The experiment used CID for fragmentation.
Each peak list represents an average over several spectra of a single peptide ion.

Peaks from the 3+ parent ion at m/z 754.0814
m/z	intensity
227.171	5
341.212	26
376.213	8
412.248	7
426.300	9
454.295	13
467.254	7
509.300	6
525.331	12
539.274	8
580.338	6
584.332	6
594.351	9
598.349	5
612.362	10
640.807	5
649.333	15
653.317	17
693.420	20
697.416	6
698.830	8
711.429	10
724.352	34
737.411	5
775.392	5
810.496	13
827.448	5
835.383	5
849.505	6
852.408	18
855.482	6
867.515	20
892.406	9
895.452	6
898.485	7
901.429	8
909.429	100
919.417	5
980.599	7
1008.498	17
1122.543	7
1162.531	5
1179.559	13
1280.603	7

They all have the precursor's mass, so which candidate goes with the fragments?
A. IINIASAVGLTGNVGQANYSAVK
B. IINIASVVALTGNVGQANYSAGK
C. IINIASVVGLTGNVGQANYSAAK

Answer: C, IINIASVVGLTGNVGQANYSAAK. Matched b and y ions by option: 5 for A, 9 for B and 21 for C.

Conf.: 99%
Explained peaks: b2 at 227.17 | b3 at 341.21 | y4 at 376.21 | int. INIA at 412.25 | a4 at 426.30 | b4 at 454.30 | b5 at 525.33 | y5 at 539.27 | b6-H2O at 594.35 | b6 at 612.36 | y13++ at 640.81 | y6 at 653.32 | b7-H2O at 693.42 | b7 at 711.43 | y7 at 724.35 | y16++ at 775.39 | b8 at 810.50 | y8-NH3 at 835.38 | b9-H2O at 849.51 | y8 at 852.41 | b9 at 867.52 | y9-NH3 at 892.41 | y19-NH3++ at 895.45 | y9 at 909.43 | b10 at 980.60 | y10 at 1008.50 | y11 at 1122.54 | y12-NH3 at 1162.53 | y12 at 1179.56 | y13 at 1280.60